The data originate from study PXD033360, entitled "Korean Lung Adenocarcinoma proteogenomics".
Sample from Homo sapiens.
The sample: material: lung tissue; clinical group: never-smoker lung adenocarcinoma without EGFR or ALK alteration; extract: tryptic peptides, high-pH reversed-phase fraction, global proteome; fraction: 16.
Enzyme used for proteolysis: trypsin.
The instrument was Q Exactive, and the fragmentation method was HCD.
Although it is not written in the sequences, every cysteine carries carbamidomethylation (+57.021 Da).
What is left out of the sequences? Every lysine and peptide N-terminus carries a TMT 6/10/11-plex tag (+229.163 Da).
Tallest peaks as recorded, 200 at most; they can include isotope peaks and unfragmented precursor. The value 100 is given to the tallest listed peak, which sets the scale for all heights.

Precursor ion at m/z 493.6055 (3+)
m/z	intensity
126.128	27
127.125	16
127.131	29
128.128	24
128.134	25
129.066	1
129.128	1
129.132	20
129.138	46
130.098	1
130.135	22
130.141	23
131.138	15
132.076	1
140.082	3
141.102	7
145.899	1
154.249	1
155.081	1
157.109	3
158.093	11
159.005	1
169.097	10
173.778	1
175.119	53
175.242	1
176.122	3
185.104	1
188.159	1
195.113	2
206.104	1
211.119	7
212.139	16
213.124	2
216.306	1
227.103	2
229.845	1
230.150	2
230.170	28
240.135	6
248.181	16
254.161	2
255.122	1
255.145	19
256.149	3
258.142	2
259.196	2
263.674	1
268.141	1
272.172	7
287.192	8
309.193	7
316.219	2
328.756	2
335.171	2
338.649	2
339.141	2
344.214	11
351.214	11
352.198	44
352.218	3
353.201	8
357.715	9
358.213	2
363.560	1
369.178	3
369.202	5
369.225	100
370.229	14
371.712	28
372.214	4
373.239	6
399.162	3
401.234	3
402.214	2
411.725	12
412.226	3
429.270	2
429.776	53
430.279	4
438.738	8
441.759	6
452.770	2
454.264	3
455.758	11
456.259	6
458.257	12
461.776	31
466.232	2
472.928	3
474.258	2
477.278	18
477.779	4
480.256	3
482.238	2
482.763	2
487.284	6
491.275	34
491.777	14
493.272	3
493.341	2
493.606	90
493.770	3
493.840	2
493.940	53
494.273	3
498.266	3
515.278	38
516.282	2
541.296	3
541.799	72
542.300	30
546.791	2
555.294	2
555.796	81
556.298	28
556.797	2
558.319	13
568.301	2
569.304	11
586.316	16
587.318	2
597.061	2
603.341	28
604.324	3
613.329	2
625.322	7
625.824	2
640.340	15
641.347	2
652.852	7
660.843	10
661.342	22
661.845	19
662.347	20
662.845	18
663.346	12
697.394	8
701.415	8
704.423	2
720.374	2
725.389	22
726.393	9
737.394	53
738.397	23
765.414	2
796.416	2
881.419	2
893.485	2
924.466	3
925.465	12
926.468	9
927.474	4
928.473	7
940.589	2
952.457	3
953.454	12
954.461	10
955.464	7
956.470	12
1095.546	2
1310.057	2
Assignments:
- 175.119: y1
- 272.172: y2
- 369.225: y3
- 498.266: y4
- 569.304: y5
- 640.340: y6
- 737.394: y7
- 369.202: y7²⁺
- 568.301: y12²⁺
- 287.192: b1
- 344.214: b2
- 401.234: b3
- 458.257: b4
- 515.278: b5
- 586.316: b6
- 371.712: b7²⁺
- 455.758: b9²⁺
- 491.275: b10²⁺
- 555.796: b11²⁺
- 604.324: b12²⁺
- 652.852: b13²⁺
- 157.109: y1-H2O
- 158.093: y1-NH3
- 254.161: y2-H2O
- 255.145: y2-NH3
- 351.214: y3-H2O
- 352.198: y3-NH3
- 480.256: y4-H2O
- 720.374: y7-NH3
- 438.738: y8-NH3²⁺
- 474.258: y9-NH3²⁺
- 725.389: b7-NH3
- 411.725: b8-NH3²⁺
- 546.791: b11-H2O²⁺
- 259.196: a1
- 316.219: a2
- 373.239: a3
- 487.284: a5
- 558.319: a6
- 493.606: precursor³⁺
- 129.066: internal GA
- 141.102: internal PA-CO
- 169.097: internal PA
- 195.113: internal PP
- 227.103: internal EP
- 240.135: internal PAA
- 369.178: internal PAAE
- 466.232: internal PAAEP
- 230.170: cleaved tag
- 126.128: reporter ion
- 127.125: reporter ion
- 127.131: reporter ion
- 128.128: reporter ion
- 128.134: reporter ion
- 129.128: reporter ion
- 129.132: reporter ion
- 129.138: reporter ion
- 130.135: reporter ion
- 130.141: reporter ion
- 131.138: reporter ion
- 176.122: y1 isotope
- 256.149: y2-NH3 isotope
- 352.218: y3-H2O isotope
- 353.201: y3-NH3 isotope
- 370.229: y3 isotope
- 372.214: b7²⁺ isotope
- 412.226: b8-NH3²⁺ isotope
- 456.259: b9²⁺ isotope
- 491.777: b10²⁺ isotope
- 493.940: precursor³⁺ isotope
- 494.273: precursor³⁺ 2nd isotope
- 516.282: b5 isotope
- 556.298: b11²⁺ isotope
- 556.797: b11²⁺ 2nd isotope
- 587.318: b6 isotope
- 641.347: y6 isotope
- 726.393: b7-NH3 isotope
- 738.397: y7 isotope
Call: GGGGGARPAAEPPR
ID confidence: secure
Chemical formula: C59[13C]4H104N21[15N]O19; Mass error: -0.4 ppm; Intensity explained: 68%; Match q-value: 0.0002; Protein's organism: Homo sapiens